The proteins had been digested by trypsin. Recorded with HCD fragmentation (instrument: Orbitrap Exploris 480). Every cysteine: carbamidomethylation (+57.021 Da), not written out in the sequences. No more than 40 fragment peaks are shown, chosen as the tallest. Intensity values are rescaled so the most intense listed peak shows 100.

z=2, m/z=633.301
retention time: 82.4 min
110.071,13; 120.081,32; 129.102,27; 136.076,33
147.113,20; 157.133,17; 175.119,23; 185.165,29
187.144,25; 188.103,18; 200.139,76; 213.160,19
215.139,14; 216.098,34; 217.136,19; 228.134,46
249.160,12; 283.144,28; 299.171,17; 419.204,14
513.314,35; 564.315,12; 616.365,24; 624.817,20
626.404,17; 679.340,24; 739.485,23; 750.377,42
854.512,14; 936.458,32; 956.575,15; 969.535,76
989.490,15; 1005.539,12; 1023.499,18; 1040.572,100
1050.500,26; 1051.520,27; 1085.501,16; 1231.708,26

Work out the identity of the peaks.
120.081 = F immonium, 175.119 = y1, 188.103 = a2, 216.098 = b2, 564.315 = y4, 679.340 = y5, 750.377 = y6, 936.458 = y7, 1050.500 = y8

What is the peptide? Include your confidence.
NTNWADEIFR
Posterior probability: 99%
Close rivals: none

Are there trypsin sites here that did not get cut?
None present.

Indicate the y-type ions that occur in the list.
y1, y4, y5, y6, y7 and y8.

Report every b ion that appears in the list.
b2.

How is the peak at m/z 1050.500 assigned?
At m/z 1050.500 the ion is y8, which denotes the last 8 residues (NWADEIFR), charge 1+.